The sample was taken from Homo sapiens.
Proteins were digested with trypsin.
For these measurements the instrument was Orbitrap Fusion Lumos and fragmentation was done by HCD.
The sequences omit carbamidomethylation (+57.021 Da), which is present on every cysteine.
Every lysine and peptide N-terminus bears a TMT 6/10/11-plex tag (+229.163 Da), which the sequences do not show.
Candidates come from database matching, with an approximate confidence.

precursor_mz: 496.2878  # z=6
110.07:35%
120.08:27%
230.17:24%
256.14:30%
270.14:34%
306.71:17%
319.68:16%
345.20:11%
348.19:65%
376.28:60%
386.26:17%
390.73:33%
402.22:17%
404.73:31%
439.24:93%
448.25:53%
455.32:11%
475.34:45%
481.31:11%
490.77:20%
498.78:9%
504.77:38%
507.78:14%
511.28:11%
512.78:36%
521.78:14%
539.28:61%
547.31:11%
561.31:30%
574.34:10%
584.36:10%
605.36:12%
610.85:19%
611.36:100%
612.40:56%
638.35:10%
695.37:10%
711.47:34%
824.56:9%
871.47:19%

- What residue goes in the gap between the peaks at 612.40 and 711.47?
  For a gap of 99.07, the match is valine (V), with residue mass 99.07.

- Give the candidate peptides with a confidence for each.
  N(+0.98)GHVGISFVPKETGEHLVHVK
Confidence: 99%

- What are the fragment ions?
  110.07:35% [imm H]
120.08:27% [imm F]
230.17:24% [cleaved tag]
256.14:30% [unassigned]
270.14:34% [b3 2+]
306.71:17% [y3 2+]
319.68:16% [b4 2+]
345.20:11% [b1]
348.19:65% [b5 2+]
376.28:60% [y1]
386.26:17% [unassigned]
390.73:33% [unassigned]
402.22:17% [b2]
404.73:31% [b6 2+]
439.24:93% [b7-H2O 2+]
448.25:53% [b7 2+]
455.32:11% [int(PK)]
475.34:45% [y2]
481.31:11% [y6 2+]
490.77:20% [unassigned]
498.78:9% [unassigned]
504.77:38% [unassigned]
507.78:14% [unassigned]
511.28:11% [a3]
512.78:36% [b8-H2O 2+]
521.78:14% [b8 2+]
539.28:61% [b3]
547.31:11% [unassigned]
561.31:30% [unassigned]
574.34:10% [y8 2+]
584.36:10% [int(PKE)]
605.36:12% [unassigned]
610.85:19% [unassigned]
611.36:100% [y12 3+]
612.40:56% [y3]
638.35:10% [b4]
695.37:10% [b5]
711.47:34% [y4]
824.56:9% [y5]
871.47:19% [int(PKETGE)]